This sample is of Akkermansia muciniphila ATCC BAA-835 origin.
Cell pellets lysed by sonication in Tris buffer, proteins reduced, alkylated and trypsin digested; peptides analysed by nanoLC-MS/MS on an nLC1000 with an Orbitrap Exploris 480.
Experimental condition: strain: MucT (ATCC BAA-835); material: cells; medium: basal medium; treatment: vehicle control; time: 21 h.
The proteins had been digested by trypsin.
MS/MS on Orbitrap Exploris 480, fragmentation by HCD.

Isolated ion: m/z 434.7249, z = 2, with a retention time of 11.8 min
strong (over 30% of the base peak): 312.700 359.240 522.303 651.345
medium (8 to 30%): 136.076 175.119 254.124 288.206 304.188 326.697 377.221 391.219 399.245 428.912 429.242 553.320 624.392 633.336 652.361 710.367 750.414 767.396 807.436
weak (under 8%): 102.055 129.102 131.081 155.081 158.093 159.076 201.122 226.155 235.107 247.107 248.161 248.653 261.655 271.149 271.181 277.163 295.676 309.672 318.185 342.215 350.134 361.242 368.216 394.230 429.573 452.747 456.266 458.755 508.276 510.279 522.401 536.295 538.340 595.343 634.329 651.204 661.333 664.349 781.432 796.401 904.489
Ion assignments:
248.161,y2 +TK
361.242,y3 +I
595.343,y5 +YA
710.367,y6 +D
767.396,y7 +G
159.076,b2 +TG
129.102,y1-H2O
131.081,a2
136.076,immonium Y
Best candidate: TGDYAITK
Confidence in the match: 90%
Next best: -
PTMs: none; Calculated monoisotopic mass: 867.4338 Da; Precursor mass error: +1.7 ppm; Share of listed intensity explained: 9%; Backbone bonds with an ion: 5 of 7; Protein: Type II and III secretion system protein (Amuc_1098, B2UR39); Taxon: Akkermansia muciniphila; Neutral mass: 867.435 Da
Probably co-isolated: NRKPGVEYALR [z=3] - y1 175.119, b2 271.149, y3 359.240, b3 399.245, y4 522.303, b5 553.320, y5 651.345, y6 750.414, b7 781.432, y7 807.436, y8 904.489